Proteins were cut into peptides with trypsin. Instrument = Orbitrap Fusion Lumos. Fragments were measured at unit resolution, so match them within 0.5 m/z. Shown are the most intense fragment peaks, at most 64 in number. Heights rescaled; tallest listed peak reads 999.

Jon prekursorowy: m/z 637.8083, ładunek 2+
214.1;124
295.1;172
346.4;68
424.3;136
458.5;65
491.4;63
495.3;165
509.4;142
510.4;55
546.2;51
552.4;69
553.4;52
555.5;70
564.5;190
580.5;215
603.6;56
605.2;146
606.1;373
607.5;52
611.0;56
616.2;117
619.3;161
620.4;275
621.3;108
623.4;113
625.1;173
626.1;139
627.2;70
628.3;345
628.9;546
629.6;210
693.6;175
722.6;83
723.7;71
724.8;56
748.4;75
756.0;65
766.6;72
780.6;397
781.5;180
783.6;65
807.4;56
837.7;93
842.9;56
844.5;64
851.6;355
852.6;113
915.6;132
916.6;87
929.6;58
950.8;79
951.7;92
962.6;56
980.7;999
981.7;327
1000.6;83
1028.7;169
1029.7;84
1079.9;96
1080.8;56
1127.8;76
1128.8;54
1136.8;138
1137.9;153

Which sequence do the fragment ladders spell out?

The neutral mass of the precursor (m/z 637.8083, 2+) is 1273.602 Da.

y ladder, starting at 19.018 for water plus a proton, read from the C-terminus:
y(n) 346.4: +327.4 = residues left unassigned
y(n) 509.4: +163.0 = Y
y(n) 580.5: +71.1 = A
y(n) 693.6: +113.1 = L/I
y(n) 780.6: +87.0 = S
y(n) 851.6: +71.0 = A
y(n) 980.7: +129.1 = E
y(n) 1127.8: +147.1 = maybe F, or M(+15.99)
Taking the last y ion from MH+ leaves 146.8 = F

Beginning at a proton (1.007), read the b ions from the N-terminus:
b2 295.1: +294.1 = a gap that could be F + F, or F + M(+15.99), or M + Y, or M(+15.99) + M(+15.99)
b3 424.3: +129.2 = E
b4 495.3: +71.0 = A
b(n) 766.6: +271.3 = a gap that could be D + R
b(n) 929.6: +163.0 = Y
b(n) 1000.6: +71.0 = A
Taking water and the last b ion from MH+ leaves 256.0 = maybe K/Q + K/Q

So far the sequence reads F(147.1 Da)EASLAYA(256.0 Da), with masses in place of the unread parts. I and L are not distinguished.

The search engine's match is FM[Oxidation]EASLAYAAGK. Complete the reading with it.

M[Oxidation] weighs 147.035, for the gap of 147.1.
AGK weighs 256.154, for the gap of 256.0.
Peptide mass: 1273.601 Da (calculated).

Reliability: 0.99
Fragment annotation: y4 346.4, y5 509.4, y6 580.5, y7 693.6, y8 780.6, y9 851.6, y10 980.7, y11 1127.8, y11²⁺ 564.5, b2 295.1, b3 424.3, b4 495.3, b7 766.6, b8 929.6, b9 1000.6, y5-H2O 491.4, y10-H2O 962.6, b7-H2O 748.4, prec-H2O²⁺ 628.9, y5 iso1 510.4, y8 iso1 781.5, y9 iso1 852.6, y10 iso1 981.7, y11 iso1 1128.8